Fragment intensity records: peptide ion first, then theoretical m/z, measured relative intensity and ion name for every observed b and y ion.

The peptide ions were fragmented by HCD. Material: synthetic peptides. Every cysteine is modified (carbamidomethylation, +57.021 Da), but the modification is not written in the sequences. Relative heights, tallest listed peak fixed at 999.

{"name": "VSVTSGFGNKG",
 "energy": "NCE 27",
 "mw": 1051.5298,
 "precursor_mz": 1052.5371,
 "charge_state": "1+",
 "masses": [318.177, 375.199, 387.224, 522.267, 579.289, 666.321, 767.368, 849.410, 866.437, 977.505],
 "heights": [150, 699, 130, 440, 999, 979, 749, 230, 460, 320],
 "ion": ["y3", "y4", "b4", "y5", "y6", "y7", "y8", "b9", "y9", "b10"]}

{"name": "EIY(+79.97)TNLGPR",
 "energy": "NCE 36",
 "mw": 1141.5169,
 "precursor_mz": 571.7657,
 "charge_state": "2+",
 "masses": [175.119, 243.134, 272.172, 329.193, 442.277, 486.164, 507.244, 556.320, 657.368, 900.398],
 "heights": [220, 50, 250, 999, 380, 10, 30, 509, 759, 919],
 "ion": ["y1", "b2", "y2", "y3", "y4", "b3", "y8^2", "y5", "y6", "y7"]}

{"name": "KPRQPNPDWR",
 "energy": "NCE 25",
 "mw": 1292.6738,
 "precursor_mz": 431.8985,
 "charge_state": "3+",
 "masses": [175.119, 287.143, 361.198, 392.690, 467.249, 476.225, 510.315, 534.770, 573.278, 583.297, 721.410],
 "heights": [10, 90, 460, 10, 250, 20, 20, 40, 210, 999, 30],
 "ion": ["y1", "y4^2", "y2", "y6^2", "b8^2", "y3", "b4", "y8^2", "y4", "y9^2", "b6"]}

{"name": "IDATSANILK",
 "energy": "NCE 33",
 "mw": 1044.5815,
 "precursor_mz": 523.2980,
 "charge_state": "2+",
 "masses": [147.113, 229.118, 260.197, 300.155, 373.281, 487.324, 558.361, 559.272, 645.393, 673.315, 746.441, 786.399, 817.478, 932.505],
 "heights": [200, 939, 140, 140, 80, 130, 120, 20, 539, 150, 470, 30, 879, 999],
 "ion": ["y1", "b2", "y2", "b3", "y3", "y4", "y5", "b6", "y6", "b7", "y7", "b8", "y8", "y9"]}

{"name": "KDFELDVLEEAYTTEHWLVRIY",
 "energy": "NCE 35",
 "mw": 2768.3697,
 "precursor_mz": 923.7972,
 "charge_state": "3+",
 "masses": [182.081, 244.129, 295.165, 391.198, 424.213, 451.266, 480.755, 493.782, 520.240, 545.277, 550.335, 558.303, 608.827, 609.798, 633.324, 645.317, 659.351, 663.419, 740.883, 748.351, 776.401, 777.372, 840.923, 847.420, 849.498, 905.444, 960.504, 960.947, 961.986, 986.557, 1011.520, 1053.986, 1069.034, 1089.546, 1110.528, 1115.600, 1125.576, 1160.063, 1190.097, 1216.647, 1218.589, 1263.631, 1289.626, 1317.695, 1321.145],
 "heights": [125, 780, 62, 390, 47, 858, 62, 624, 312, 140, 578, 78, 156, 172, 359, 94, 265, 889, 203, 390, 187, 78, 156, 406, 999, 219, 234, 94, 328, 624, 172, 47, 250, 172, 31, 219, 156, 31, 78, 281, 125, 94, 125, 187, 78],
 "ion": ["y1", "b2", "y2", "b3", "b7^2", "y3", "b8^2", "y7^2", "b4", "b9^2", "y4", "y8^2", "y9^2", "b10^2", "b5", "b11^2", "y10^2", "y5", "y11^2", "b6", "y12^2", "b13^2", "y13^2", "b7", "y6", "y14^2", "b8", "b16^2", "y15^2", "y7", "y16^2", "b17^2", "y17^2", "b9", "b18^2", "y8", "y18^2", "b19^2", "y19^2", "y9", "b10", "y20^2", "b11", "y10", "y21^2"]}

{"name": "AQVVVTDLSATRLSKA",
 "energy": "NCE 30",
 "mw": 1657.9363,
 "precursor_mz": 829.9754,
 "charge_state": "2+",
 "masses": [200.103, 218.150, 299.171, 305.182, 398.240, 497.308, 574.367, 581.825, 598.356, 631.359, 675.415, 680.893, 713.383, 721.404, 730.428, 746.452, 833.484, 946.568, 1061.595, 1162.643, 1241.685, 1261.711, 1360.779, 1441.801],
 "heights": [490, 100, 999, 60, 789, 190, 60, 60, 50, 180, 110, 150, 60, 40, 130, 180, 450, 330, 390, 989, 50, 879, 539, 50],
 "ion": ["b2", "y2", "b3", "y3", "b4", "b5", "y5", "y11^2", "b6", "y12^2", "y6", "y13^2", "b7", "b14^2", "y14^2", "y7", "y8", "y9", "y10", "y11", "b12", "y12", "y13", "b14"]}

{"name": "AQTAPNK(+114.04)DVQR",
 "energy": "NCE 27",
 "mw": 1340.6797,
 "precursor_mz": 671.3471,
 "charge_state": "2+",
 "masses": [175.119, 200.103, 301.151, 303.178, 372.188, 402.246, 485.757, 517.273, 521.275, 571.799, 759.411, 873.454, 970.506, 1041.544, 1142.591],
 "heights": [20, 220, 160, 20, 80, 40, 370, 50, 140, 170, 20, 30, 999, 200, 310],
 "ion": ["y1", "b2", "b3", "y2", "b4", "y3", "y7^2", "y4", "y8^2", "y9^2", "y5", "y6", "y7", "y8", "y9"]}

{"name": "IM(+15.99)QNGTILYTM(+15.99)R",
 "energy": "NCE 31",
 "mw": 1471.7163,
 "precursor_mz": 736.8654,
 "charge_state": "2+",
 "masses": [175.119, 261.127, 322.154, 389.185, 423.202, 503.228, 560.250, 586.265, 606.806, 661.297, 680.323, 699.349, 774.381, 812.433, 887.466, 913.481, 970.503, 1084.546, 1212.604],
 "heights": [152, 934, 152, 239, 652, 87, 43, 847, 65, 65, 87, 999, 43, 521, 22, 217, 608, 608, 956],
 "ion": ["y1", "b2", "y2", "b3", "y3", "b4", "b5", "y4", "y10^2", "b6", "y11^2", "y5", "b7", "y6", "b8", "y7", "y8", "y9", "y10"]}